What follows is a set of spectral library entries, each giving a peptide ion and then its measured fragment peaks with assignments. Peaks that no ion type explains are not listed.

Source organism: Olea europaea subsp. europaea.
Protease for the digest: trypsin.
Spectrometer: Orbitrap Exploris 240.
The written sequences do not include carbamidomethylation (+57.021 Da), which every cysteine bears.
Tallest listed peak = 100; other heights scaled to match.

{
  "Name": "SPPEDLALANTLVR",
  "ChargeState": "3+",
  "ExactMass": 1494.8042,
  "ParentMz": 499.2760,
  "mz_values": [157.0969, 157.1338, 175.1191, 185.0923, 185.1282, 186.0876, 199.1074, 216.0970, 227.1024, 257.1603, 274.1871, 287.1359, 292.6799, 324.1569, 328.1985, 342.1286, 370.2448, 387.2707, 411.1838, 439.1828, 455.2151, 488.3188, 508.2059, 526.2136, 552.2648, 584.3499, 585.3422, 602.3611, 621.2822, 623.3026, 639.2997, 655.3920, 656.3738, 673.3991, 692.3228, 710.3351, 768.4736, 769.4614, 786.4875, 823.4229, 840.4925, 857.5255, 1085.6317],
  "intensity_values": [52, 14, 35, 23, 9, 9, 10, 7, 8, 8, 25, 6, 13, 17, 5, 30, 6, 29, 5, 33, 9, 35, 8, 24, 15, 14, 20, 100, 11, 16, 32, 18, 30, 89, 29, 66, 10, 10, 31, 16, 8, 13, 7],
  "assignment": ["a2+", "internal LA-CO", "y1+", "b2+", "internal LA", "internal AN", "internal PE-CO", "internal NT", "internal PE", "y2-NH3+", "y2+", "internal ANT", "y5-H2O++", "internal PPE", "y6-H2O++", "internal PED", "y3-NH3+", "y3+", "b4+", "internal PPED", "internal PEDL", "y4+", "b5-H2O+", "b5+", "internal PPEDL", "y5-H2O+", "y5-NH3+", "y5+", "b6-H2O+", "internal PPEDLA", "b6+", "y6-H2O+", "y12++", "y6+", "b7-H2O+", "b7+", "y7-H2O+", "y7-NH3+", "y7+", "b8+", "y8-NH3+", "y8+", "y10+"]
}
ID confidence: confident, 99%